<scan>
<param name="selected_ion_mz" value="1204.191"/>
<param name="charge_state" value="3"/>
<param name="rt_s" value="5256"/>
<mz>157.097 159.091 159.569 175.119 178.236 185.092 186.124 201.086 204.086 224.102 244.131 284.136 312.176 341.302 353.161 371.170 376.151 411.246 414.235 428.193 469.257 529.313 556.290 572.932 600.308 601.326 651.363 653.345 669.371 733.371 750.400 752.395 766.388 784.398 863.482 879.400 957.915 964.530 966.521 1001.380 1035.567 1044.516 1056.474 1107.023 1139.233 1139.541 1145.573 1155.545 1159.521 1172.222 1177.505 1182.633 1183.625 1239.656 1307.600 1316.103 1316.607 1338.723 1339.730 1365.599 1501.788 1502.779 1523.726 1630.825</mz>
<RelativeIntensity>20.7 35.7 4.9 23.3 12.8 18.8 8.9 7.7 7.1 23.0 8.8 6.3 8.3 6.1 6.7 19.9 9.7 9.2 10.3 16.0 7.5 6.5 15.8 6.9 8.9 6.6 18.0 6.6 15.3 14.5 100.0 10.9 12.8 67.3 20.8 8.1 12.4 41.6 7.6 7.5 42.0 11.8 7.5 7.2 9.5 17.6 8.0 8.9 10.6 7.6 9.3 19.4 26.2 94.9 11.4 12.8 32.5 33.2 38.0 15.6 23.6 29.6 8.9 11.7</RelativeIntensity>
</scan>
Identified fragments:
157.097  a2
159.091  imm W
175.119  y1
185.092  b2
186.124  internal GK
284.136  internal PW
312.176  y2
353.161  b3-H2O
371.170  b3
376.151  internal DPY
411.246  y3
414.235  internal GKLD
428.193  b4
469.257  internal PWGK
556.290  b5
651.363  b6-H2O
653.345  y5
669.371  b6
733.371  y6-NH3
750.400  y6
766.388  b7-H2O
784.398  b7
863.482  y7
964.530  y8
1035.567  y9
1044.516  b9
1182.633  y10
1239.656  y11
1338.723  y12
1339.730  y12 13C
1501.788  y13
1502.779  y13 13C
1630.825  y14
Call: SPWGKLDPYDS(ph)S(ph)EDDKEYVGFATLPNQVHR
Estimated probability: 0.95
Other candidates: none found
Modifications: phosphorylation on S11 and phosphorylation on S12
Chemical formula: C154H226N40O57P2
Monoisotopic mass: 3609.5491 Da
Explained intensity: 71%
Bond coverage: 20 of 29
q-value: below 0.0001
Protein match: Septin-4 (Septin4, P28661)
Position in protein: 107-136
Precursor neutral mass: 3609.551 Da
Residues whose order the peaks leave open: S1-P2, P8-Y9, D10-K16, N26-Q27

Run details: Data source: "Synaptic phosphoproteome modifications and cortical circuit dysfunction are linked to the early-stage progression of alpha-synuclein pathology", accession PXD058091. This sample is of Mus musculus origin. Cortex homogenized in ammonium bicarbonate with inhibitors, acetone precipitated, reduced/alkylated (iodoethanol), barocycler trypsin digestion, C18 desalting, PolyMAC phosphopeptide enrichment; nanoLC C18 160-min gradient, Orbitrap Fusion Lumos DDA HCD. Sample conditions: strain: C57; material: sensorimotor cortex homogenate; treatment: alpha-synuclein preformed fibrils; time: 3 months post-injection; extract: phosphopeptide enrichment (PolyMAC). Proteins were digested with trypsin. Fragmentation by HCD; spectra measured on Orbitrap Fusion Lumos.